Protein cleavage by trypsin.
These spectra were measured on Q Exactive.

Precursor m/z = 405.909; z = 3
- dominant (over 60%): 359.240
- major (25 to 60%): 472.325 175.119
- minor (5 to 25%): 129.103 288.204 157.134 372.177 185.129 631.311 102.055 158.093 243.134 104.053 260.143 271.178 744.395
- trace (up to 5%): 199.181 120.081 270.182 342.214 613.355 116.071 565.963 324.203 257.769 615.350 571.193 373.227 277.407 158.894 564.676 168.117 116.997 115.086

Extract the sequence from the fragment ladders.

The 3+ precursor ion, m/z 405.909, has neutral mass 1214.705 Da.

With water plus a proton (19.018) as the starting point, the y ladder from the C-terminus reads:
y1 175.119: +156.101 = R
y2 288.204: +113.085 = L/I
y3 359.240: +71.036 = A
y4 472.325: +113.085 = L/I
Whole peptide (MH+) minus the last y ion: 743.39 = an open gap

Reading from the N-terminal end, the b series starts at a proton (1.007):
b2 260.143: +259.136 = a mass that would fit K + M
b3 373.227: +113.084 = L/I
b5 631.311: +258.084 = tentatively E + E
b6 744.395: +113.084 = L/I

Reading, N- to C-terminus: {259.136}L{258.084}LLALR (unresolved stretches are given as masses). L is written for L/I.

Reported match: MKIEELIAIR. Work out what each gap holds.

- MK: calculated 259.135, observed 259.136
- EE: calculated 258.085, observed 258.084
Its calculated mass is 1214.706 Da, and the precursor gives 1214.705.

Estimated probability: 98%
Interpreted peaks: y3 = 359.240 | y4 = 472.325 | y1 = 175.119 | y2 = 288.204 | int(IA-CO) = 157.134 | int(IEE) = 372.177 | int(IA) = 185.129 | b5 = 631.311 | immonium E = 102.055 | y1-NH3 = 158.093 | int(IE) = 243.134 | immonium M = 104.053 | b2 = 260.143 | y2-NH3 = 271.178 | b6 = 744.395 | y3-NH3 = 342.214 | b3 = 373.227